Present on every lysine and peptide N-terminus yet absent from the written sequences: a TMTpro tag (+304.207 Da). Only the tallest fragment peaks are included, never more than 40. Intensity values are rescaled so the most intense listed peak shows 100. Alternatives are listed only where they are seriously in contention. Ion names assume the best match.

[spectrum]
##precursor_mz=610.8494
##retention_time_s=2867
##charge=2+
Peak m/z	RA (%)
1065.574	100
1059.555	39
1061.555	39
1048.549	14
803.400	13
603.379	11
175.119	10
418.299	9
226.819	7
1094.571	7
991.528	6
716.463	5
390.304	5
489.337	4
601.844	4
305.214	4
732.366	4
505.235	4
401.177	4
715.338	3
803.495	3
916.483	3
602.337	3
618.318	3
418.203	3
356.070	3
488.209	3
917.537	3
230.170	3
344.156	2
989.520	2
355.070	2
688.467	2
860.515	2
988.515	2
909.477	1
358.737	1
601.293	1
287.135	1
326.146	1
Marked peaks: {"y_1": 175.119, "y_2-17": 287.135, "intact tag": 305.214, "y_3-17": 344.156, "a_1": 390.304, "y_4-17": 401.177, "y_4": 418.203, "b_1": 418.299, "y_5-17": 488.209, "b_2": 489.337, "y_5": 505.235, "y_6-17": 601.293, "precursor-18^2": 601.844, "precursor-17^2": 602.337, "b_3": 603.379, "y_6": 618.318, "a_4": 688.467, "y_7-17": 715.338, "b_4": 716.463, "y_7": 732.366, "y_8": 803.400, "b_5": 803.495, "b_6": 860.515, "b_7": 917.537}
Matches:
1. IANLSGGER: 0.99
Explained intensity: 31% | Bond coverage: 8 of 8

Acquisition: Proteolysis was carried out with trypsin. Acquired on Orbitrap Fusion Lumos.